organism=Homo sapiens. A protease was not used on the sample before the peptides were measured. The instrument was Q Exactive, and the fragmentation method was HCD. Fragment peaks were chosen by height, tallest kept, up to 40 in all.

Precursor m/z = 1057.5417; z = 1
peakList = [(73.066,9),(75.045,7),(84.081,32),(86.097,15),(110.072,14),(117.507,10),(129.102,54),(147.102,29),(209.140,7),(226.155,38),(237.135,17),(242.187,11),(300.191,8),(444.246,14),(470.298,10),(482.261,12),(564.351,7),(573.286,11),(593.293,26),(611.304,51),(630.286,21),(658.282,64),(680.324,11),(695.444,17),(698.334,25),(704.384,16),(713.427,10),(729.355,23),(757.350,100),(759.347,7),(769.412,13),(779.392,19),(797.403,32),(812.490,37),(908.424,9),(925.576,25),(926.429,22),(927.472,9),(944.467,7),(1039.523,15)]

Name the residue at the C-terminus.
The residue is leucine or isoleucine (L/I).

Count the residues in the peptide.
Residue count: 9.

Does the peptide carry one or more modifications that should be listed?
Yes. Modification(s): cyclisation to pyroglutamate on the N-terminus.

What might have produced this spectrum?
1) (-17.03)-QEIKESVEL - secure

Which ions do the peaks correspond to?
84.081 -> immonium K-NH3 | 86.097 -> immonium L/I | 444.246 -> KESV internal | 482.261 -> b4 | 593.293 -> b5-H2O | 611.304 -> b5 | 680.324 -> b6-H2O | 698.334 -> b6 | 704.384 -> y6 | 769.412 -> a7 | 779.392 -> b7-H2O | 797.403 -> b7 | 908.424 -> b8-H2O | 1039.523 -> parent-H2O

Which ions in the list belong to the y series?
y6.